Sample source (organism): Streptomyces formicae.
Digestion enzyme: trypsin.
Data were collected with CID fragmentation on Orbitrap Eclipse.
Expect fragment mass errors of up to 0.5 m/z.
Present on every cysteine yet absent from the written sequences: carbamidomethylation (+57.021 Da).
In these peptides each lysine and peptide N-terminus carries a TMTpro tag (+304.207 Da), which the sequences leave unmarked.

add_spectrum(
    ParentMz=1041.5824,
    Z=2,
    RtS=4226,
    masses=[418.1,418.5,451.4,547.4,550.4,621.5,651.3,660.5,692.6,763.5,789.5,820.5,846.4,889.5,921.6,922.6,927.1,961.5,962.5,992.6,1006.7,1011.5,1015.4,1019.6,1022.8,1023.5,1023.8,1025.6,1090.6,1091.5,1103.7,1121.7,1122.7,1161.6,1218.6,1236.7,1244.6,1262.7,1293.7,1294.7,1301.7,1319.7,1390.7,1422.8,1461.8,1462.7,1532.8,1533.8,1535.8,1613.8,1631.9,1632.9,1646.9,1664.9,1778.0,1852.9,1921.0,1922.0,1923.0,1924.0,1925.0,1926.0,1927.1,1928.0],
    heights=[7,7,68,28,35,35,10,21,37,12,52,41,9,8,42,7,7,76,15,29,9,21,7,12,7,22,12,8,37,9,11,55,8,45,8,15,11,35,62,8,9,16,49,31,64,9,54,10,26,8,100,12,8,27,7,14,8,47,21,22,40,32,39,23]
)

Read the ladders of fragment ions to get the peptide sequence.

With m/z 1041.5824 and charge 2+, the precursor has a neutral mass of 2081.150 Da.

y series, reading in from the C-terminus, initial value water plus a proton (19.018):
y1 451.4: +432.4 = K(+304.21)
y2 550.4: +99.0 = V
y3 621.5: +71.1 = A
y4 692.6: +71.1 = A
y5 763.5: +70.9 = A
y6 820.5: +57.0 = G
y7 921.6: +101.1 = T
y8 992.6: +71.0 = A
y9 1121.7: +129.1 = E
y10 1236.7: +115.0 = D
y11 1293.7: +57.0 = G
y12 1422.8: +129.1 = E
y13 1535.8: +113.0 = L/I
y14 1664.9: +129.1 = E
From the last y ion up to MH+: 417.3 = L/I with the terminal +304.21

b series, N-terminal residue first, counted from a proton (1.007):
b1 418.5: +417.5 = L/I with the terminal +304.21
b2 547.4: +128.9 = E
b3 660.5: +113.1 = L/I
b4 789.5: +129.0 = E
b5 846.4: +56.9 = G
b6 961.5: +115.1 = D
b7 1090.6: +129.1 = E
b8 1161.6: +71.0 = A
b9 1262.7: +101.1 = T
b10 1319.7: +57.0 = G
b11 1390.7: +71.0 = A
b12 1461.8: +71.1 = A
b13 1532.8: +71.0 = A
b14 1631.9: +99.1 = V
Subtracting water and the last b ion from MH+: 432.2 = K(+304.21)

The peptide comes out as LELEGDEATGAAAVK, calculated mass 2081.150 Da. Telling L from I takes more than these masses.

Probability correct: 99%
Ions assigned:
b1+ 418.5
y1+ 451.4
b2+ 547.4
y2+ 550.4
y3+ 621.5
b3+ 660.5
y4+ 692.6
y5+ 763.5
b4+ 789.5
y6+ 820.5
b5+ 846.4
y7+ 921.6
y7+ isotope 922.6
b6+ 961.5
b6+ isotope 962.5
y8+ 992.6
b7+ 1090.6
b7+ isotope 1091.5
y9-H2O+ 1103.7
y9+ 1121.7
y9+ isotope 1122.7
b8+ 1161.6
y10-H2O+ 1218.6
y10+ 1236.7
b9-H2O+ 1244.6
b9+ 1262.7
y11+ 1293.7
y11+ isotope 1294.7
b10-H2O+ 1301.7
b10+ 1319.7
b11+ 1390.7
y12+ 1422.8
b12+ 1461.8
b12+ isotope 1462.7
b13+ 1532.8
b13+ isotope 1533.8
y13+ 1535.8
b14-H2O+ 1613.8
b14+ 1631.9
b14+ isotope 1632.9
y14-H2O+ 1646.9
y14+ 1664.9